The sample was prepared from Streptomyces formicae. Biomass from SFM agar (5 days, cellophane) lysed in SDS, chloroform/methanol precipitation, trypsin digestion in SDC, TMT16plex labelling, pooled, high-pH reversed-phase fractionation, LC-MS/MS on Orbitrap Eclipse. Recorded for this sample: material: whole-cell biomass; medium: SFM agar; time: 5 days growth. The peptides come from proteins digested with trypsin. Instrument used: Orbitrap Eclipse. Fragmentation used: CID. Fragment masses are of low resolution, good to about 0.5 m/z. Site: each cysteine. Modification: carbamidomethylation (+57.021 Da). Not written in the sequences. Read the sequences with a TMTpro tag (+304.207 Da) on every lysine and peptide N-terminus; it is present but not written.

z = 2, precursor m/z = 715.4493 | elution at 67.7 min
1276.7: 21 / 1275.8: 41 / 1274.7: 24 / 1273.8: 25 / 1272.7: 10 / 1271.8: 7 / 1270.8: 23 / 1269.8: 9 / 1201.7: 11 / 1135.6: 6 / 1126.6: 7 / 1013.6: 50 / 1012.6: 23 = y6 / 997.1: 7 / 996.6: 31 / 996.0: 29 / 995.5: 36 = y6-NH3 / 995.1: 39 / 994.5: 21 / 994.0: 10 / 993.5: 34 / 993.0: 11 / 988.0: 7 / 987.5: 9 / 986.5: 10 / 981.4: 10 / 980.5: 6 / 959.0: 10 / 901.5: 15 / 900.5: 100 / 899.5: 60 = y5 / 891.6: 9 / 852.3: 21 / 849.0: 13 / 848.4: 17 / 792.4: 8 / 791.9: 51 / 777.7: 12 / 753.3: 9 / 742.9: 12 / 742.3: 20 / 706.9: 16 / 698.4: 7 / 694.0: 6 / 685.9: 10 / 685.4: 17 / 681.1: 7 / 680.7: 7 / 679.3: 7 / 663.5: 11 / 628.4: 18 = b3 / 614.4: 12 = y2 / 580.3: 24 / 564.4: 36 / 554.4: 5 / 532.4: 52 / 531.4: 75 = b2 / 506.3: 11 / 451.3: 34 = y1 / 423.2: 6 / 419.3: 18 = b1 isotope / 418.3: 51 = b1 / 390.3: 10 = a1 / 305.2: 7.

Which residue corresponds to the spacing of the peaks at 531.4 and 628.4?
The distance between the peaks is 97.0, which fits the residue mass of proline (P), 97.1.

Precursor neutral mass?
It comes to 1428.884 Da, via (m/z − 1.00728) × 2.

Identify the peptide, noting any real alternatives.
IIPSTYK
Confidence in the match: probable

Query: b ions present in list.
b1, b2 and b3.

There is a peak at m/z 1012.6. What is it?
mz=1012.6; ion=y6; description=the last 6 residues (IPSTYK), charge 1+